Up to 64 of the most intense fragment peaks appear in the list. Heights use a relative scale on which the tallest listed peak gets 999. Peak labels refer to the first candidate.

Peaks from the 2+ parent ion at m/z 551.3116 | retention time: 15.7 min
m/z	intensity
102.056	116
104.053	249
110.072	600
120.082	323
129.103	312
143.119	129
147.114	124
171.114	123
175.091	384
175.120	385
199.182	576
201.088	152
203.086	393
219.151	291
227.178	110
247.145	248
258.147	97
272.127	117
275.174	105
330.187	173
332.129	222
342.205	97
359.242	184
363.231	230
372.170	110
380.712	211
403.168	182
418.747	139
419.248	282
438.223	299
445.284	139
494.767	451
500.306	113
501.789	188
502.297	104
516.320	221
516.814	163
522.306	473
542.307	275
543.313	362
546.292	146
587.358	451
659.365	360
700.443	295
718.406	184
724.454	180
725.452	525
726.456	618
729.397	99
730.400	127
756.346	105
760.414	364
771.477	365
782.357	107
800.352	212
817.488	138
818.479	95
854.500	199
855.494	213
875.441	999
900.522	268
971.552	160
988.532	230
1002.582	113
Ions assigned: 175.12 -> y1, 359.24 -> y3, 522.31 -> y4, 659.37 -> y5, 330.19 -> y5²⁺, 760.41 -> y6, 380.71 -> y6²⁺, 875.44 -> y7, 438.22 -> y7²⁺, 988.53 -> y8, 494.77 -> y8²⁺, 227.18 -> b2, 342.21 -> b3, 199.18 -> a2, 542.31 -> precursor-H2O²⁺, 372.17 -> int(HYA), 110.07 -> Imm-H
Likeliest peptide: ILDTHYAIR (99%)
Mods: none
Chemical formula: C50H80N14O14
Monoisotopic mass: 1100.5978 Da
Mass error: +9.8 ppm
Explained intensity: 37%
Cleavages seen: 7 of 8
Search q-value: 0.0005
Taxon: Acididesulfobacillus acetoxydans
Neutral mass: 1100.609 Da
Apparently also in the isolation window: MAEAIAAGIQK, 2+, precursor 551.80. Ions: 147.11 -> y1, 203.09 -> b2, 275.17 -> y2, 332.13 -> b3, 403.17 -> b4, 516.32 -> y5, 587.36 -> y6, 700.44 -> y7, 771.48 -> y8, 900.52 -> y9, 971.55 -> y10

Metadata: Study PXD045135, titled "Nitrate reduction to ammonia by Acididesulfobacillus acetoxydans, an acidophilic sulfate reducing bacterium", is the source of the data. The material is from Acididesulfobacillus acetoxydans. The sample: strain: DSM 29876; material: cells; medium: anoxic basal medium with glycerol and yeast extract; time: mid-exponential phase; treatment: nitrate as electron acceptor (20 mM nitrate). Digestion was done with trypsin. Peptides were fragmented with HCD and the spectra were recorded on Orbitrap Exploris 480.